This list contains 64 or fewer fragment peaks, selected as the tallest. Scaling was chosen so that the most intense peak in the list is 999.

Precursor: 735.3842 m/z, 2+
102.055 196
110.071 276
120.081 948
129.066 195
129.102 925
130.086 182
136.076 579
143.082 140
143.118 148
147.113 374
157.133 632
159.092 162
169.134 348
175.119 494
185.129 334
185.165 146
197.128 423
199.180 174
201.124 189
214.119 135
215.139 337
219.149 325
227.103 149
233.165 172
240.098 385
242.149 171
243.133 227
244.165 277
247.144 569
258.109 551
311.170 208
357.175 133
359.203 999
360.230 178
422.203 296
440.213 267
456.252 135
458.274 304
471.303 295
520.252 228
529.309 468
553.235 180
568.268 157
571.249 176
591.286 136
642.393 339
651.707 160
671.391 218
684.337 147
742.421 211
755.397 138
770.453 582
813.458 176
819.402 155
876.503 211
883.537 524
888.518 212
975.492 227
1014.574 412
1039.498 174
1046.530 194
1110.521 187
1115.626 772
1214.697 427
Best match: VFLAGYDLAPTM[Oxidation]R [more likely than not, 70%] or another sequence or form [less likely, 30%]
Precursor neutral mass: 1468.754 Da
Peak annotations:
Imm-F 120.08
Imm-Y 136.08
y1 175.12
a2 219.15
LAG internal 242.15
b2 247.14
y3-CH4SO 359.20
b3 360.23
y4 520.25
y5 591.29
y7 819.40
y9-CH4SO 975.49
y9 1039.50
y10-CH4SO 1046.53
y10 1110.52

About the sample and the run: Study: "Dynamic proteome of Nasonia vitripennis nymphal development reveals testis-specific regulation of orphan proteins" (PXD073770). The sample was taken from Nasonia vitripennis. Protein digestion was performed with trypsin. Run on Q Exactive HF.